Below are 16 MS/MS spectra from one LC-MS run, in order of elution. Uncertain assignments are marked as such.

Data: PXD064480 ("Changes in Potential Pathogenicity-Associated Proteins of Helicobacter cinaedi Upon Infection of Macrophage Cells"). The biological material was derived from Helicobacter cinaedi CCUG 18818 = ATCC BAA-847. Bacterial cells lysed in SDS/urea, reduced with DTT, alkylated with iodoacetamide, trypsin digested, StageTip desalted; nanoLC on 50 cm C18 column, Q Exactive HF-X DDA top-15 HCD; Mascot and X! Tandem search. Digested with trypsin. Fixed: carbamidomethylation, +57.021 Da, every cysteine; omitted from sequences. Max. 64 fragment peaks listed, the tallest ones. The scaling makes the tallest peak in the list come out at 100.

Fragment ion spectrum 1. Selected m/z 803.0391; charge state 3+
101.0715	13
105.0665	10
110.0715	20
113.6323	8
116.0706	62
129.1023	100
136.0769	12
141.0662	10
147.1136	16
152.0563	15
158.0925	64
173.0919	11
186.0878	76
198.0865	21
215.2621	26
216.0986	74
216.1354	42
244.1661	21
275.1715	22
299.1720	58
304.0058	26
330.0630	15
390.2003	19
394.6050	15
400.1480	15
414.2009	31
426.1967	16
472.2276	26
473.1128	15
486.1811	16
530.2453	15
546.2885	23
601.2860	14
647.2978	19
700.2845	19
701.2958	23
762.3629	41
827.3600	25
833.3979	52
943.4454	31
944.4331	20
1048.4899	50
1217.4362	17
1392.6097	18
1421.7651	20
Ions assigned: y1 116.0706, y2 244.1661, y5 546.2885, y7 762.3629, y8 833.3979, y10 1048.4899, y13 1392.6097, b2 186.0878, b3 299.1720, b4 414.2009, b9 943.4454, y9-NH3 944.4331, y9-H2O++ 472.2276, b8-NH3 827.3600, a2 158.0925, int(AT) 173.0919, int(SQ-H2O) 198.0865, int(SQ) 216.0986, int(SK) 216.1354, imm(Q) 101.0715
Sequence: NALDSQSQVANTESQATDSQSKP isolated at M+1
Certainty: secure
Mods: none

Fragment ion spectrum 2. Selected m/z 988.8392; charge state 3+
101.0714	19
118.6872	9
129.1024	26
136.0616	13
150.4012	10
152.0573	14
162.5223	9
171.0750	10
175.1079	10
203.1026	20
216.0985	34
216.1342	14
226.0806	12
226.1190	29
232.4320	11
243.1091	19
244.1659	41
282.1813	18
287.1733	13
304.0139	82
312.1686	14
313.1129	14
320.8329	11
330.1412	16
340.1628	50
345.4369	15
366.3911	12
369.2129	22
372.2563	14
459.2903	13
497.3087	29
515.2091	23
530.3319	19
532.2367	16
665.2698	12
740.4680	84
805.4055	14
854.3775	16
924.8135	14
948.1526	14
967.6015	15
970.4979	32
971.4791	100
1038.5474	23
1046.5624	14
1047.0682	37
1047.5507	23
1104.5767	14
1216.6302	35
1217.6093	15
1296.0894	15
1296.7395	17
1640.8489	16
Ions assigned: y2 244.1659, y3 372.2563, y4 459.2903, y5 530.3319, y7 740.4680, y9 967.6015, y12 1296.7395, y19++ 1046.5624, b2 203.1026, b5 532.2367, y1-H2O 129.1024, b5-NH3 515.2091, a2 175.1079, int(PLA) 282.1813, int(ASK) 287.1733, int(SQN) 330.1412, int(QNP) 340.1628, int(PLAS) 369.2129, int(PLASK) 497.3087, imm(Q) 101.0714, y19++ 13C 1047.0682
Sequence: TTSQNPQNPQNLNTQNSQNLPLASKPK isolated at M+2
Certainty: outside chance
Also possible: TTSQNPQNPQNLN(+0.98)TQNSQNLPLASKPK isolated at M+1 - outside chance; TTSQNPQNPQNLNTQ(+0.98)NSQNLPLASKPK isolated at M+1 - outside chance; TTSQNPQNPQN(+0.98)LNTQNSQNLPLASKPK isolated at M+1 - outside chance
The extra dalton could be deamidation or an isotope peak.

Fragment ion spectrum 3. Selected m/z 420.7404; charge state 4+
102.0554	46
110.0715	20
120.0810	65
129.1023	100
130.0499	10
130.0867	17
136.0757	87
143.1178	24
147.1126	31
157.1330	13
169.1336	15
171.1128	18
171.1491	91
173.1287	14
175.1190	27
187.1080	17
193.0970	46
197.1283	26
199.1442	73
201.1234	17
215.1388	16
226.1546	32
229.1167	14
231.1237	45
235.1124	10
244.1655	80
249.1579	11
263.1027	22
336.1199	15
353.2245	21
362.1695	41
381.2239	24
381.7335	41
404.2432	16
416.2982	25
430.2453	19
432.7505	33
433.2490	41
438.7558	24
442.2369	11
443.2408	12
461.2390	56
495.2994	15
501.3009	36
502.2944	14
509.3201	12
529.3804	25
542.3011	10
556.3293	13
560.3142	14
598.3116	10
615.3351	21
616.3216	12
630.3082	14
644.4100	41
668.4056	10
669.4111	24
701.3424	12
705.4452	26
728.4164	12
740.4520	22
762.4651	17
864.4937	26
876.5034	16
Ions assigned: y1 147.1126, y2 244.1655, y3 381.2239, y4 509.3201, y6 705.4452, y6++ 353.2245, y7 762.4651, y7++ 381.7335, y8 876.5034, y8++ 438.7558, y9++ 495.2994, b2 199.1442, b4 461.2390, b5 560.3142, y1-H2O 129.1023, y1-NH3 130.0867, y2-H2O 226.1546, y8-NH3++ 430.2453, b5-H2O 542.3011, a2 171.1491, int(VFD) 362.1695, imm(E) 102.0554, imm(H) 110.0715, imm(F) 120.0810
Sequence: VVFDVELNGPVKHPK isolated at M+2
Certainty: secure
Mods: none

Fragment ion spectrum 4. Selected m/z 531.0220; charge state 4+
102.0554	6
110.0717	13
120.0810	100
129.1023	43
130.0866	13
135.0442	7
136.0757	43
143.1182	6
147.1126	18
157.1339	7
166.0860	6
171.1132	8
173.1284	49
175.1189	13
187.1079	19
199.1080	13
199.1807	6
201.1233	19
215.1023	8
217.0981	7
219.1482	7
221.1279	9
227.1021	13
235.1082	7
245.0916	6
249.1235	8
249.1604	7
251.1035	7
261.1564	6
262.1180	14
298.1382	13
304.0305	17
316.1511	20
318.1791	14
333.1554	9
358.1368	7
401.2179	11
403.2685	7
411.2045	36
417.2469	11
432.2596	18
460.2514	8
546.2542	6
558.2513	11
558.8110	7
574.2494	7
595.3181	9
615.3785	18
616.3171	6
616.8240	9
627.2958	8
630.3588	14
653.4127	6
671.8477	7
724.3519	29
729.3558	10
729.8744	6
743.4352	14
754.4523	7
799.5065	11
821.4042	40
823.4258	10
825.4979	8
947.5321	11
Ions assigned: y1 147.1126, y4 403.2685, y6 653.4127, y7 754.4523, y8 825.4979, y10++ 558.8110, y11++ 616.3171, b2 201.1233, b3 316.1511, y1-H2O 129.1023, y1-NH3 130.0866, y12-H2O++ 671.8477, b3-H2O 298.1382, a2 173.1284, imm(E) 102.0554, imm(H) 110.0717, imm(F) 120.0810, imm(Y) 136.0757, y11++ 13C 616.8240
Sequence: SIDVTFPEN(+0.98)YQATHLAGKK isolated at M+1
Certainty: probable
Mods: deamidation on N9

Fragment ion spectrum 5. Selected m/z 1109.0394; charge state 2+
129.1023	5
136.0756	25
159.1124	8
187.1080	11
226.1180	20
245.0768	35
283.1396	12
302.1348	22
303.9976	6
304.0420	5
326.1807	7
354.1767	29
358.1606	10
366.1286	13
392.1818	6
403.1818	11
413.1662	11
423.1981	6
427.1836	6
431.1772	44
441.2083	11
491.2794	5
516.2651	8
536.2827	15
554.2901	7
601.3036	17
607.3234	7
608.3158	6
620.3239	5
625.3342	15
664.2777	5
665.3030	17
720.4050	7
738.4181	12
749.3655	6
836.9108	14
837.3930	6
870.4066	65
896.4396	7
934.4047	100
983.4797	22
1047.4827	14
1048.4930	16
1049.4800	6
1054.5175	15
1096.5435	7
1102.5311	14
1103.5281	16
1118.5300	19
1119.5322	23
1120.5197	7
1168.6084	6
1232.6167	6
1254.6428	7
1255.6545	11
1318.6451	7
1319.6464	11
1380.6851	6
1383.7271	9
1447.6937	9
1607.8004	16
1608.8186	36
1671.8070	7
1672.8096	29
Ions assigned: y6 665.3030, y9 934.4047, y10 1047.4827, y11 1118.5300, y13 1318.6451, y17 1671.8070, b2 187.1080, b3 302.1348, b4 431.1772, y6-CH4SO 601.3036, y9-CH4SO 870.4066, y13-CH4SO 1254.6428, b4-H2O 413.1662, a2 159.1124, a4 403.1818, int(PQG) 283.1396, int(PQGA) 354.1767, int(DEI) 358.1606, int(PQGAS) 441.2083, int(PQGASI) 554.2901, y10 13C 1048.4930, y11 13C 1119.5322, y13-CH4SO 13C 1255.6545, y13 13C 1319.6464, y17 13C 1672.8096
Sequence: SVDEIPQGASIAIPGDASNM(+15.99)AR isolated at M+2
Certainty: probable
Mods: oxidation on M20

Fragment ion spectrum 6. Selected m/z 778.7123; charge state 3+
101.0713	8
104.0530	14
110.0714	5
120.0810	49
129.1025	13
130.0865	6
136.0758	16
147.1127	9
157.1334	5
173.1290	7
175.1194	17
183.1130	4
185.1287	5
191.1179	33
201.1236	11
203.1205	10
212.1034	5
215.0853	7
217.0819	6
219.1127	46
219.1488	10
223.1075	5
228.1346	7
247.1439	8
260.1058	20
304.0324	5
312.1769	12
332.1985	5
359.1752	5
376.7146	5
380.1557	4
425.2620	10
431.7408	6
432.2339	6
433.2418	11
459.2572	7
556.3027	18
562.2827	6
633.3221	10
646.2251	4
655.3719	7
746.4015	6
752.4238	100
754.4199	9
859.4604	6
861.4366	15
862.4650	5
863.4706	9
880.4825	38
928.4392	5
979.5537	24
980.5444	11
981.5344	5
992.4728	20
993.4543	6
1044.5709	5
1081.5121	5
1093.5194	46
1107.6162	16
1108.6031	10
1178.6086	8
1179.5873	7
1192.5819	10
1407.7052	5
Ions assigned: y1 175.1194, y2 312.1769, y3 425.2620, y4 556.3027, y5 655.3719, y6 752.4238, y6++ 376.7146, y7 880.4825, y8 979.5537, y9 1107.6162, y12 1407.7052, b2 219.1127, b3 332.1985, y7-NH3++ 432.2339, y17-NH3++ 993.4543, a2 191.1179, int(AL-CO) 157.1334, int(LS-CO) 173.1290, int(LS-H2O) 183.1130, int(AL) 185.1287, int(LS) 201.1236, int(TD) 217.0819, int(QV) 228.1346, imm(Q) 101.0713, imm(M) 104.0530, imm(H) 110.0714, imm(F) 120.0810, imm(Y) 136.0758
Sequence: FALSYTDEN(+0.98)NAQVQPVMIHR
Certainty: uncertain
Also possible: FALSYTDENN(+0.98)AQVQPVMIHR - outside chance

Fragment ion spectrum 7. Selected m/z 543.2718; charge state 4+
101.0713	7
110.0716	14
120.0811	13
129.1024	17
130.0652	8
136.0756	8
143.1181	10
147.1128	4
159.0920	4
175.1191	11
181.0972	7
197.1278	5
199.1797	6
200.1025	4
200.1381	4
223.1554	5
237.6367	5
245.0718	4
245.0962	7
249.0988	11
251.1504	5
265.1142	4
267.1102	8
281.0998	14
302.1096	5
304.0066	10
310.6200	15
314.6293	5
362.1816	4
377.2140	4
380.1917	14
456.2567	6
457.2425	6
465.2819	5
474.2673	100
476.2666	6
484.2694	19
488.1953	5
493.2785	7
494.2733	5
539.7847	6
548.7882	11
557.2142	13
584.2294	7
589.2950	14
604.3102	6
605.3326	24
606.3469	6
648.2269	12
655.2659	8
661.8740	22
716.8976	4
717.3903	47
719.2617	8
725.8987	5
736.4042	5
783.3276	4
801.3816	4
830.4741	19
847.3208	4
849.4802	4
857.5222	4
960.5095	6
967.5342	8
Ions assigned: y1 175.1191, y3 377.2140, y4 474.2673, y4++ 237.6367, y5 589.2950, y6 717.3903, y7 830.4741, y8 967.5342, y8++ 484.2694, y9++ 548.7882, y10++ 605.3326, y11++ 661.8740, y12++ 725.8987, b2 245.0962, b4 488.1953, b5 648.2269, b6 719.2617, b7 847.3208, y4-H2O 456.2567, y4-NH3 457.2425, y9-H2O++ 539.7847, y12-H2O++ 716.8976, b2-CH4SO 181.0972, b5-CH4SO 584.2294, b6-CH4SO 655.2659, b7-CH4SO 783.3276, int(AQ) 200.1025, int(HI-CO) 223.1554, int(EH-H2O) 249.0988, int(HI) 251.1504, int(EH) 267.1102, int(LEH-H2O) 362.1816, int(LEH) 380.1917, int(LLEH) 493.2785, int(HIKD) 494.2733, imm(Q) 101.0713, imm(H) 110.0716, imm(W) 159.0920
Sequence: M(+15.99)PGWCAQLLEHIKDPTTR isolated at M+1
Certainty: secure
Mods: oxidation on M1

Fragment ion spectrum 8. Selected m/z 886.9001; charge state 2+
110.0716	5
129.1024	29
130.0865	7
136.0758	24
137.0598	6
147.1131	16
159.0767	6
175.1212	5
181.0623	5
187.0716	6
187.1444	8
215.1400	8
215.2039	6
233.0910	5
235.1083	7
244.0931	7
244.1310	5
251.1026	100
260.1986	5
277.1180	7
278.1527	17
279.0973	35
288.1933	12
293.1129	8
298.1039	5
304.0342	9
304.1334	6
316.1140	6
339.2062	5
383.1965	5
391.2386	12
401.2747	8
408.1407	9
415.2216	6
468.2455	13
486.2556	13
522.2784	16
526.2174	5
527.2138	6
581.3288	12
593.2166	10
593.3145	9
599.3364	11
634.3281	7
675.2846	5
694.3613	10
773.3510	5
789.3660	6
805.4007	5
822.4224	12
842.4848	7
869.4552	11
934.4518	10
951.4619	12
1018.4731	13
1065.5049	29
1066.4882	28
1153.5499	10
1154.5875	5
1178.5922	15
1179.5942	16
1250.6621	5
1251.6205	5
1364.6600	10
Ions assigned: y1 147.1131, y2 278.1527, y3 391.2386, y4 522.2784, y5 593.3145, y6 694.3613, y7 822.4224, y8 951.4619, y9 1065.5049, y10 1178.5922, y12 1364.6600, b2 279.0973, b3 408.1407, y1-H2O 129.1024, y1-NH3 130.0865, y7-NH3 805.4007, a2 251.1026, int(N(+0.98)A-CO) 159.0767, int(N(+0.98)A) 187.0716, int(NE) 244.0931, int(YE) 293.1129, int(EN(+0.98)A-H2O) 298.1039, int(TAM) 304.1334, int(EN(+0.98)A) 316.1140, imm(Y) 136.0758, y10 13C 1179.5942
Sequence: DYEN(+0.98)AINEQTAMIMK isolated at M+1
Certainty: favoured
Also possible: DYENAIN(+0.98)EQTAMIMK isolated at M+1 - outside chance

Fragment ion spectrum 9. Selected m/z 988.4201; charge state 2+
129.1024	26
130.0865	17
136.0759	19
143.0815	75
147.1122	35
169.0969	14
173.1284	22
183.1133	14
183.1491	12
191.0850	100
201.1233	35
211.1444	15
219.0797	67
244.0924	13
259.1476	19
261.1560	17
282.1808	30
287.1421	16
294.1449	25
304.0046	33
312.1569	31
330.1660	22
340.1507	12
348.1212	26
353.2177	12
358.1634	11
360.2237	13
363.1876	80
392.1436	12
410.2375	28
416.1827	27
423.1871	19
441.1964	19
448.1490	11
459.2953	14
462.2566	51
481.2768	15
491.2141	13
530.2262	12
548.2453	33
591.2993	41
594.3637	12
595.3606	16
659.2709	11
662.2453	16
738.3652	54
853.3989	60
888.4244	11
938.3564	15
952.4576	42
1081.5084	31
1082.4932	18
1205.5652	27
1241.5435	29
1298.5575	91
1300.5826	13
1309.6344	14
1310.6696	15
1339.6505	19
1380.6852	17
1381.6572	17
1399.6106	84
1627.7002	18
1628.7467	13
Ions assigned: y1 147.1122, y3 363.1876, y4 462.2566, y5 591.2993, y6 738.3652, y7 853.3989, y8 952.4576, y9 1081.5084, y10 1241.5435, y11 1298.5575, y12 1399.6106, y14 1627.7002, b2 219.0797, b3 348.1212, y1-H2O 129.1024, y1-NH3 130.0865, b6-H2O 659.2709, a2 191.0850, int(N(+0.98)LT-H2O) 312.1569, int(N(+0.98)LT) 330.1660, int(EN(+0.98)L-H2O) 340.1507, int(EN(+0.98)L) 358.1634, int(DFE) 392.1436, int(TGCE) 448.1490, int(EVDF) 491.2141
Sequence: SMEN(+0.98)LTGCEVDFEVSEK isolated at M+1
Certainty: probable
Mods: deamidation on N4

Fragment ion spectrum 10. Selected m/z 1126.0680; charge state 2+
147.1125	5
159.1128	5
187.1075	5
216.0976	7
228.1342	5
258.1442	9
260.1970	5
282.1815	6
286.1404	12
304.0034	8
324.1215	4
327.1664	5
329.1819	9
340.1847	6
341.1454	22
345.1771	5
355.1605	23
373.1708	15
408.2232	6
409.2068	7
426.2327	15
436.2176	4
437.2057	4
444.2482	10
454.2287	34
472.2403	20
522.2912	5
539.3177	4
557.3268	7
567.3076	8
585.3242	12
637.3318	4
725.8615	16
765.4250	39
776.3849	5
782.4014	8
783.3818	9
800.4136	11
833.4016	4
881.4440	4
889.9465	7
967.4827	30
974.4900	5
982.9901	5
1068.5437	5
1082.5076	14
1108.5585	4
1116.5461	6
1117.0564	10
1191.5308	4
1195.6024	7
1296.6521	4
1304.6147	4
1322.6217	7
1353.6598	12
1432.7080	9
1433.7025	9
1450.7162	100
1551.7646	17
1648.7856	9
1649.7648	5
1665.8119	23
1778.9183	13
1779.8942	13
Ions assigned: y1 147.1125, y2 260.1970, y6 765.4250, y8 967.4827, y9 1082.5076, y10 1195.6024, y11 1296.6521, y12 1353.6598, y13 1450.7162, y13++ 725.8615, y14 1551.7646, y14++ 776.3849, y15 1665.8119, y15++ 833.4016, y16++ 889.9465, y18++ 982.9901, b3 286.1404, b4 373.1708, b5 472.2403, b6 585.3242, b8 800.4136, b16 1648.7856, y13-H2O 1432.7080, y13-NH3 1433.7025, y16-NH3++ 881.4440, y18-NH3++ 974.4900, b4-H2O 355.1605, b5-H2O 454.2287, b6-H2O 567.3076, b8-H2O 782.4014, b8-NH3 783.3818, a3 258.1442, a4 345.1771, a5 444.2482, a6 557.3268, p-H2O++ 1116.5461, p-NH3++ 1117.0564, int(SV-CO) 159.1128, int(SV) 187.1075, int(NT) 216.0976, int(LN) 228.1342, int(LNT) 329.1819, int(LNTP) 426.2327
Sequence: N(+0.98)GISVLNTPGTIDSDYRGEIK isolated at M+1
Certainty: probable
Mods: deamidation on N1

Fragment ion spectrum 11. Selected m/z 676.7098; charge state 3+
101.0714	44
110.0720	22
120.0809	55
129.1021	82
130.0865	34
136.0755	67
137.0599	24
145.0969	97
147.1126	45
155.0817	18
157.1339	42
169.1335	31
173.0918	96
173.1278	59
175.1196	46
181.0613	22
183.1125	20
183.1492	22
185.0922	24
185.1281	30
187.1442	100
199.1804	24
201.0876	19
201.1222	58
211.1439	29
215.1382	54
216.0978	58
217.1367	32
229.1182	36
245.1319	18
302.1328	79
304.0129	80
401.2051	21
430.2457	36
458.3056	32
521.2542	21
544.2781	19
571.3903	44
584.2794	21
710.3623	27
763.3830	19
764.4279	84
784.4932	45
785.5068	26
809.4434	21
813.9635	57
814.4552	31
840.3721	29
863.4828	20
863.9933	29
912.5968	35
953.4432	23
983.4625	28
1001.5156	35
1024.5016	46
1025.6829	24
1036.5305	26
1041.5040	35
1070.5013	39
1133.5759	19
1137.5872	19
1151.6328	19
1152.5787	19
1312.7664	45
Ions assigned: y1 175.1196, y4 458.3056, y5 571.3903, y7 784.4932, y8 912.5968, y9 1025.6829, y12 1312.7664, y14++ 764.4279, y15++ 813.9635, y16++ 863.4828, b2 173.0918, b3 302.1328, b4 401.2051, b2-H2O 155.0817, a2 145.0969, imm(Q) 101.0714
Sequence: TAEVVSQGDDIKNVIGIIR isolated at M+1
Certainty: secure
Mods: none

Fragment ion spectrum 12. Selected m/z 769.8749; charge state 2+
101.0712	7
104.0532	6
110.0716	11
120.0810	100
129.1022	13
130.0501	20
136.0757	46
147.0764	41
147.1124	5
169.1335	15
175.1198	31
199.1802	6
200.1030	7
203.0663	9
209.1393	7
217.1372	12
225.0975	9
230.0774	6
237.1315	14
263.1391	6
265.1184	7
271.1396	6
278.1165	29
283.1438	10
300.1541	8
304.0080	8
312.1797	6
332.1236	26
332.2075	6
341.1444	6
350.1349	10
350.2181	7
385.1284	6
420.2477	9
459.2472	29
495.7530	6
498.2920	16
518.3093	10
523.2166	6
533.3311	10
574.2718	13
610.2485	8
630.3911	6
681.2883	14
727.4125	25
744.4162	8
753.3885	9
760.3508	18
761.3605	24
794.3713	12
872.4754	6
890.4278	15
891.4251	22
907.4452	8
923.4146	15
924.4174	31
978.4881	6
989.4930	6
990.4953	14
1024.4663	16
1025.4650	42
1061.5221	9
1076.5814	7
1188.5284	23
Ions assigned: y1 147.0764, y2 278.1165, b8 890.4278, b9 989.4930, y1-NH3 130.0501, p-NH3++ 760.3508, int(AAQ) 271.1396, int(AEV) 300.1541, imm(Q) 101.0712, imm(M) 104.0532, imm(F) 120.0810, b8 13C 891.4251, b9 13C 990.4953
Sequence: KVEDFAAEVAAQMQ isolated at M+2
Certainty: favoured

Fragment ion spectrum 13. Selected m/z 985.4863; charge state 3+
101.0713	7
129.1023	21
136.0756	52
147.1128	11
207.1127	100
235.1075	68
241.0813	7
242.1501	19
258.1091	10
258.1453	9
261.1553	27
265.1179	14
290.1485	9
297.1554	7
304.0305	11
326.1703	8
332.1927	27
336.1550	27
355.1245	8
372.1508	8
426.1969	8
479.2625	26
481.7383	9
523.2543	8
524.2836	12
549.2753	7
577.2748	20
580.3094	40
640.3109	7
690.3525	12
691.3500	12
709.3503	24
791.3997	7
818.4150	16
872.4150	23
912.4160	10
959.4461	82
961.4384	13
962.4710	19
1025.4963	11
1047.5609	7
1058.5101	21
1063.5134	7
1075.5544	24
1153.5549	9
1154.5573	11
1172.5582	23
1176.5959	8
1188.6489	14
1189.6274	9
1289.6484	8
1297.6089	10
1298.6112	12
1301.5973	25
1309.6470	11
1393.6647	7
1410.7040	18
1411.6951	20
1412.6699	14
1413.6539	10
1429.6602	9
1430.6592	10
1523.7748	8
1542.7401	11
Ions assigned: y1 147.1128, y2 261.1553, y3 332.1927, y4 479.2625, y5 580.3094, y6 709.3503, y7 872.4150, y8 959.4461, y9 1058.5101, y10 1172.5582, y11 1301.5973, y12 1429.6602, y13 1542.7401, b2 235.1075, b3 336.1550, b8 912.4160, b9 1025.4963, b10 1153.5549, b12 1297.6089, b13 1410.7040, b14 1523.7748, y1-H2O 129.1023, y10-H2O 1154.5573, b12-H2O++ 640.3109, b13-NH3 1393.6647, a2 207.1127, int(IQ) 242.1501, int(QE) 258.1091, int(SGI) 258.1453, int(YT) 265.1179, int(PLD) 326.1703, int(QEN) 372.1508, int(PLDNH) 577.2748, int(PLDNHI) 690.3525, imm(Q) 101.0713, imm(Y) 136.0756, int(PLDNHI) 13C 691.3500, b12 13C 1298.6112, b13 13C 1411.6951, y12 13C 1430.6592
Sequence: AYTPLDNHIQSGILQENVSYETFANK isolated at M+2
Certainty: secure
Mods: none

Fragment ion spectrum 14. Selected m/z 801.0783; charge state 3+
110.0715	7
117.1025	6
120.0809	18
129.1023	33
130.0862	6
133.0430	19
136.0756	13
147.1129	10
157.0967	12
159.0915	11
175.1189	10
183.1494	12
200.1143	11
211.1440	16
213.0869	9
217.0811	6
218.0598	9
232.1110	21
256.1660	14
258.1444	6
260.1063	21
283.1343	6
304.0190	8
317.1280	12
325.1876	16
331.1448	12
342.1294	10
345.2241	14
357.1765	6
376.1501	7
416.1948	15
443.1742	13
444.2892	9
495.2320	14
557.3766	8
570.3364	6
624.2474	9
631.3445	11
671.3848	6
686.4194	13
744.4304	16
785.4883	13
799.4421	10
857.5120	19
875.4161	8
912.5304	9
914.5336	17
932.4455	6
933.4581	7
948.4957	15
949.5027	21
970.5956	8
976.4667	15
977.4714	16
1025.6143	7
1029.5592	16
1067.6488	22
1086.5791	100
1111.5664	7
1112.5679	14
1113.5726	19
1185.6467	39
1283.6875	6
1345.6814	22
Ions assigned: y1 147.1129, y5 631.3445, y6 744.4304, y7 857.5120, y8 970.5956, y9 1067.6488, b4 495.2320, y1-H2O 129.1023, y1-NH3 130.0862, y2-NH3 258.1444, b16-H2O++ 933.4581, imm(H) 110.0715, imm(F) 120.0809, imm(Y) 136.0756
Sequence: KNN(+0.98)HPNYFTDTPLLLNELQK isolated at M+1
Certainty: uncertain
Also possible: KN(+0.98)NHPNYFTDTPLLLNELQK isolated at M+1 - uncertain

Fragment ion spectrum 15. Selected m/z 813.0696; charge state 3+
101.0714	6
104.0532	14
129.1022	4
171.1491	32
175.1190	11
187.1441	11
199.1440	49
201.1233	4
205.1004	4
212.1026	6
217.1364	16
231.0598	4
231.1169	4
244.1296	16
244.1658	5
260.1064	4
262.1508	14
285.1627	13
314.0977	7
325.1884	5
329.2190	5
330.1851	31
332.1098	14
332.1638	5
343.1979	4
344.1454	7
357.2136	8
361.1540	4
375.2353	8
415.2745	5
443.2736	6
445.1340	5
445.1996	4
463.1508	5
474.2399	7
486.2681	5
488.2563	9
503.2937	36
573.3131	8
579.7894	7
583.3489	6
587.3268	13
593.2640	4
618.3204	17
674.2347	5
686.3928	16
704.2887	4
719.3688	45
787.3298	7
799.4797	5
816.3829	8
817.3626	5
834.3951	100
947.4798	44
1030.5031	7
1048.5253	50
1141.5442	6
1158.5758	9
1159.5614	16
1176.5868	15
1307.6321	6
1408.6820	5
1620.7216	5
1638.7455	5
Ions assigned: y1 175.1190, y2 262.1508, y3 375.2353, y4 503.2937, y5 618.3204, y6 719.3688, y7 834.3951, y8 947.4798, y8++ 474.2399, y9 1048.5253, y10 1176.5868, y11 1307.6321, y12 1408.6820, b2 199.1440, b3 330.1851, b4 443.2736, b6 587.3268, b7 686.3928, b8 799.4797, y4-NH3 486.2681, y7-H2O 816.3829, y7-NH3 817.3626, y10-H2O 1158.5758, y10-NH3 1159.5614, y10-H2O++ 579.7894, y14-H2O 1620.7216, a2 171.1491, a4 415.2745, int(IS) 201.1233, int(N(+0.98)D) 231.0598, int(VM) 231.1169, int(SGV) 244.1296, int(MQ) 260.1064, int(N(+0.98)DT-H2O) 314.0977, int(QTI-H2O) 325.1884, int(N(+0.98)DT) 332.1098, int(MIS) 332.1638, int(QTI) 343.1979, int(IN(+0.98)D) 344.1454, int(ISGV) 357.2136, int(TMQ) 361.1540, int(N(+0.98)DTM) 463.1508, imm(Q) 101.0714, imm(M) 104.0532
Sequence: VVMISGVIN(+0.98)DTMQTIDTDQLSR
Certainty: probable
Mods: deamidation on N9

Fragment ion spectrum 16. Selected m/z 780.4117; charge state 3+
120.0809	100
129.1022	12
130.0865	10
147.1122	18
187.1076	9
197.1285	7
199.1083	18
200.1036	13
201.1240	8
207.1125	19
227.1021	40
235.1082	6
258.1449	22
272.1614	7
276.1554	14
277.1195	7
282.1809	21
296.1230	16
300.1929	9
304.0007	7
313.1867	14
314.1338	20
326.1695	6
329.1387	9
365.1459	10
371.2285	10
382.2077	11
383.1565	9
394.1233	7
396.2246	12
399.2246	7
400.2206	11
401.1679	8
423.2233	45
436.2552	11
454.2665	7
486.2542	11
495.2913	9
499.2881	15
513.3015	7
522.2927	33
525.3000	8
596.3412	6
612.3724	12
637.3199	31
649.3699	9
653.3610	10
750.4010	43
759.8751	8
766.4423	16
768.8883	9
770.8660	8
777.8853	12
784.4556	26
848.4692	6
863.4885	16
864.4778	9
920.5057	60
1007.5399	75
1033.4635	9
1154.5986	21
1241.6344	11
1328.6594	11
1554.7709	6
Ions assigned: y1 147.1122, y2 276.1554, y3 423.2233, y4 522.2927, y5 637.3199, y6 750.4010, y7 863.4885, y8 920.5057, y9 1007.5399, y10 1154.5986, y11 1241.6344, y12 1328.6594, y14 1554.7709, y14++ 777.8853, b2 187.1076, b3 300.1929, b4 371.2285, b5 499.2881, b6 612.3724, b8 784.4556, y1-H2O 129.1022, y1-NH3 130.0865, y2-H2O 258.1449, y14-H2O++ 768.8883, b3-H2O 282.1809, b8-H2O 766.4423, b9-NH3 864.4778, int(PE-CO) 199.1083, int(AQ) 200.1036, int(SI) 201.1240, int(SF-CO) 207.1125, int(PE) 227.1021, int(SF) 235.1082, int(SIA) 272.1614, int(FE) 277.1195, int(PES-H2O) 296.1230, int(IAQ) 313.1867, int(PES) 314.1338, int(GLLD) 399.2246, int(SIAQ) 400.2206, int(PESS) 401.1679, imm(F) 120.0809
Sequence: VSIAQITAPESSFSGLLDVFEK isolated at M+1
Certainty: secure
Mods: none